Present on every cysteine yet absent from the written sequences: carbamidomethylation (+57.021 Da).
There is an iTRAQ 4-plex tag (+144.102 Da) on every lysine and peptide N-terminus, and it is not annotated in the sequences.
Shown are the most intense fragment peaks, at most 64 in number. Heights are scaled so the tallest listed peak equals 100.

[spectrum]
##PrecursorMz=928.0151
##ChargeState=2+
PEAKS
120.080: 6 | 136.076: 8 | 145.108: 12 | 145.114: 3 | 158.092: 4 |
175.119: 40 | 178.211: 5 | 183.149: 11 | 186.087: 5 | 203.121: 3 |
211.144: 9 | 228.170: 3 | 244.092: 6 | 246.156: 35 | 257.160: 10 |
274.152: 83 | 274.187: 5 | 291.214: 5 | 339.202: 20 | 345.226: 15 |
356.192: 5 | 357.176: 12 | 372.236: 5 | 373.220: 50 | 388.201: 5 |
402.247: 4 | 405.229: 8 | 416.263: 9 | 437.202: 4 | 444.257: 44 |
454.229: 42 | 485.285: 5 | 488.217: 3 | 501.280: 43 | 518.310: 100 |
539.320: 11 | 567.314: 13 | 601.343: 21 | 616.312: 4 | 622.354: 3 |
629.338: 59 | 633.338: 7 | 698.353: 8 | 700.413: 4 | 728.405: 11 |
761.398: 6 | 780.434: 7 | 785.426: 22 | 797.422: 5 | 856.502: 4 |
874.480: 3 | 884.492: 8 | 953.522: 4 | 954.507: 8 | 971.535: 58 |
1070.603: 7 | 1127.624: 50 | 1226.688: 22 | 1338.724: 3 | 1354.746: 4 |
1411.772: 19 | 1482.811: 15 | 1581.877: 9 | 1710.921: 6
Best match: EVAGQVGVPLQDLMVR
How sure: firm
Alternative assignments: n/a
Intensity explained: 92%
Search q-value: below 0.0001
Precursor neutral mass: 1854.016 Da
Order taken from the database: none
Annotated peaks:
y1: 175.119
y2: 274.187
y3: 405.229
y4: 518.310
y5: 633.338
y6: 761.398
y7: 874.480
y8: 971.535
y9: 1070.603
y10: 1127.624
y11: 1226.688
y12: 1354.746
y13: 1411.772
y14: 1482.811
y15: 1581.877
b1: 274.152
b2: 373.220
b3: 444.257
b4: 501.280
b5: 629.338
b6: 728.405
b7: 785.426
b8: 884.492
y1-NH3: 158.092
y2-NH3: 257.160
y3-NH3: 388.201
y5-NH3: 616.312
y8-H2O: 953.522
y8-NH3: 954.507
a1: 246.156
a2: 345.226
a3: 416.263
a5: 601.343
a6: 700.413
a8: 856.502
internal-PL-CO: 183.149
internal-GQ: 186.087
internal-PL: 211.144
internal-QD: 244.092
internal-PLQ: 339.202
internal-VAGQ: 356.192
internal-LQD: 357.176
internal-PLQD: 454.229
internal-QDLM: 488.217
internal-PLQDL: 567.314
internal-PLQDLM: 698.353
cleaved tag: 145.108

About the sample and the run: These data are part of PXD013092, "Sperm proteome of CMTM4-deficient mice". The sample is from Mus musculus. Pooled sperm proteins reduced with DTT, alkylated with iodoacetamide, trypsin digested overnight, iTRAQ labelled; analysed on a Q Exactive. Digestion was done with trypsin. Recorded on Q Exactive.